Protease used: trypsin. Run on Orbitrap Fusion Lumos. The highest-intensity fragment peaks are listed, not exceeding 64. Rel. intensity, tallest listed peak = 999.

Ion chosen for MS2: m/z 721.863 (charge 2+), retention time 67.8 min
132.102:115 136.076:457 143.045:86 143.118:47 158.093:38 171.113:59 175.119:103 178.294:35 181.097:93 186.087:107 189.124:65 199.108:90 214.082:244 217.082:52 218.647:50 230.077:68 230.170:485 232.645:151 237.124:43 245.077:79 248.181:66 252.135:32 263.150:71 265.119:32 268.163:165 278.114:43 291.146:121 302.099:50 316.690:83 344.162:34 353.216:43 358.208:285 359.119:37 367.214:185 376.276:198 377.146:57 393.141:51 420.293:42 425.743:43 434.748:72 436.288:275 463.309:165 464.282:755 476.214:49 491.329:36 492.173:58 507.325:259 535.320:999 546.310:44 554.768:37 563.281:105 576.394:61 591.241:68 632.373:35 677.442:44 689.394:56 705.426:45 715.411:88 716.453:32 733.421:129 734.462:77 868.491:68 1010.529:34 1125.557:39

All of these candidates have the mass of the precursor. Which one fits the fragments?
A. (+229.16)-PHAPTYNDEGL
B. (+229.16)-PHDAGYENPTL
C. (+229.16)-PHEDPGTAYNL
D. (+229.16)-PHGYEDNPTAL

Option A, (+229.16)-PHAPTYNDEGL. The b and y ion matches total 10 for A, 2 for B, 2 for C and 2 for D.

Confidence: very high, 99%
Fragment assignments:
132.10 → y1+
136.08 → immonium Y
171.11 → y2-H2O+
181.10 → internal PT-H2O
189.12 → y2+
199.11 → internal PT
217.08 → internal DE-CO
230.08 → internal ND
230.17 → whole tag
237.12 → internal TY-CO
245.08 → internal DE
265.12 → internal TY
278.11 → internal YN
302.10 → internal DEG
358.21 → b5-H2O++
359.12 → internal NDE
367.21 → b5++
393.14 → internal YND
436.29 → a2+
464.28 → b2+
476.21 → internal PTYN
507.33 → a3+
535.32 → b3+
554.77 → b8-NH3++
563.28 → b8++
591.24 → internal PTYND
632.37 → b4+
705.43 → a5+
715.41 → b5-H2O+
733.42 → b5+
1010.53 → b7+
1125.56 → b8+